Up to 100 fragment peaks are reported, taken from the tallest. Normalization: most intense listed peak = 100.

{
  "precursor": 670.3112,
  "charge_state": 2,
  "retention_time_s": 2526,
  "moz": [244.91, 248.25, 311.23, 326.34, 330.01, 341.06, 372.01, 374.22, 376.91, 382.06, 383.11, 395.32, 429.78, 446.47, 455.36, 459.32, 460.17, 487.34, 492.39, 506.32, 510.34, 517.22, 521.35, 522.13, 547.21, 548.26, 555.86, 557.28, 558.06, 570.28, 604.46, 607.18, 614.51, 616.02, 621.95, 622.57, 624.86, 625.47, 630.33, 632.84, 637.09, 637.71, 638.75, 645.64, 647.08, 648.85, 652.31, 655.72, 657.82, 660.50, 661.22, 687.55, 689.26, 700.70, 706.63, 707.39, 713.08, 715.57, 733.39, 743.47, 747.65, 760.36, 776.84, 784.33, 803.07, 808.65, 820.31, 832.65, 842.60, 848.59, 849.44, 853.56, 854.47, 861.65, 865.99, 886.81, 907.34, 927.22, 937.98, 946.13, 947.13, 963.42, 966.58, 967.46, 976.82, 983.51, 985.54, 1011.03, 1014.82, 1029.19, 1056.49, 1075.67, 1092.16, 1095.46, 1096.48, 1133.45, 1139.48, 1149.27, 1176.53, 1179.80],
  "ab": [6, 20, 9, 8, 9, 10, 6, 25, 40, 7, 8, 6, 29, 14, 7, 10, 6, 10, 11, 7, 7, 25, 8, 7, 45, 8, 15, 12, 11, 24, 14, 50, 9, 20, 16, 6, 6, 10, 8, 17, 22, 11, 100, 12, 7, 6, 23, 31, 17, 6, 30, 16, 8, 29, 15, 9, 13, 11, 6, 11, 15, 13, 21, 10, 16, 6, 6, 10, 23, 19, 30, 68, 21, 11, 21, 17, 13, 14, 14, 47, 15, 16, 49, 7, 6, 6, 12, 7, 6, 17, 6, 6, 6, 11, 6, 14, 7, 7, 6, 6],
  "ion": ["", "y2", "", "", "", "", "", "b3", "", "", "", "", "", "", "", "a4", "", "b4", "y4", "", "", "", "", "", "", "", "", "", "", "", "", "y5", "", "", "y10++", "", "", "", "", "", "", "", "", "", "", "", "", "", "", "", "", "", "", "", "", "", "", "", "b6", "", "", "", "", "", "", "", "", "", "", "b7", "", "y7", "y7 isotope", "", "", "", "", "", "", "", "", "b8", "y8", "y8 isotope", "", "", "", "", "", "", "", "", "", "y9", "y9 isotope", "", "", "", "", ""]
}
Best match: PM[Oxidation]EIFVDDETK
Probability: 99%
Chemical formula: C58H90N12O22S; Theoretical neutral mass: 1338.6013 Da; Precursor mass error: +4.9 ppm; Bond coverage: 8 of 10; From protein: Spliceosome RNA helicase DDX39B (DDX39B, Q13838); Location: 246-256; Species: Homo sapiens; Cleavage: one end was not made by the enzyme

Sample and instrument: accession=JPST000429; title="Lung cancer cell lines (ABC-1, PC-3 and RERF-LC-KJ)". Derived from Homo sapiens. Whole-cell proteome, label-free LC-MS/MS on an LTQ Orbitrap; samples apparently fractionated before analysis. Protease: trypsin. The fragmentation method was CID, and the measurements were made on LTQ Orbitrap. MS2 resolution: low (0.5 m/z tolerance).